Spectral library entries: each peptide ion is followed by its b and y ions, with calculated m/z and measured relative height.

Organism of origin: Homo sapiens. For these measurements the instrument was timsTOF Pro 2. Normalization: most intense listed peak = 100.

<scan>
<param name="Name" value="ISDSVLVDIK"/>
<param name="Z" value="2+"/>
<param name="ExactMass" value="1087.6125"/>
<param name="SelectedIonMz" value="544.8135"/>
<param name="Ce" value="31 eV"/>
<mz>201.123 260.197 316.150 375.224 403.182 474.292 502.251 587.376 615.335 686.445 714.403 773.477 829.430 888.504 975.536</mz>
<i>2 27 6 17 17 37 33 50 6 28 2 33 5 69 100</i>
<assignment>"b2" "y2" "b3" "y3" "b4" "y4" "b5" "y5" "b6" "y6" "b7" "y7" "b8" "y8" "y9"</assignment>
</scan>

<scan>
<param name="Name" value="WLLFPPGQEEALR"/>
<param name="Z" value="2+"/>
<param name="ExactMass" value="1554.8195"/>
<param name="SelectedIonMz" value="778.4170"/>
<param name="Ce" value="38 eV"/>
<mz>300.171 413.255 560.323 617.325 745.384 802.405 811.450 899.458 996.511 1143.579 1256.663</mz>
<i>75 72 70 11 50 28 30 60 100 48 50</i>
<assignment>"b2" "b3" "b4" "y5" "y6" "y7" "b7" "y8" "y9" "y10" "y11"</assignment>
</scan>

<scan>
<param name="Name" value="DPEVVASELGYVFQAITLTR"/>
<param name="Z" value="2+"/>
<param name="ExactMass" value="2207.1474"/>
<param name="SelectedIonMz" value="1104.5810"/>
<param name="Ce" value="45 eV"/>
<mz>276.167 342.130 389.251 441.198 490.298 540.266 603.382 611.304 698.336 802.478 827.378 940.462 949.547 997.484 1048.615 1160.547 1259.615 1268.700</mz>
<i>67 63 63 50 67 51 53 14 33 100 74 16 46 32 33 30 13 16</i>
<assignment>"y2" "b3" "y3" "b4" "y4" "b5" "y5" "b6" "b7" "y7" "b8" "b9" "y8" "b10" "y9" "b11" "b12" "y11"</assignment>
</scan>

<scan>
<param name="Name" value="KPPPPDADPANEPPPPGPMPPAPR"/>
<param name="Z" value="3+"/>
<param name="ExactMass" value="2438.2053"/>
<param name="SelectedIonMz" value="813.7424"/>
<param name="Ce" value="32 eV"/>
<mz>458.232 460.245 508.771 537.314 557.297 605.824 615.293 663.820 712.346 760.873 822.429 919.482 986.494 1016.535 1113.587 1210.640 1229.580</mz>
<i>7 28 46 18 56 100 33 18 26 51 7 40 41 10 28 23 14</i>
<assignment>"b9(2+)" "y9(2+)" "y10(2+)" "y5" "y11(2+)" "y12(2+)" "b12(2+)" "b13(2+)" "b14(2+)" "b15(2+)" "y8" "y9" "b10" "y10" "y11" "y12" "b12"</assignment>
</scan>

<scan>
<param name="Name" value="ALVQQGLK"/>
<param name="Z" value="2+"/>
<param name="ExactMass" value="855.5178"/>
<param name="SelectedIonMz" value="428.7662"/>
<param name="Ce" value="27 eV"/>
<mz>260.197 284.197 317.218 445.277 540.314 573.336 672.404 785.488</mz>
<i>12 22 18 75 4 58 100 14</i>
<assignment>"y2" "b3" "y3" "y4" "b5" "y5" "y6" "y7"</assignment>
</scan>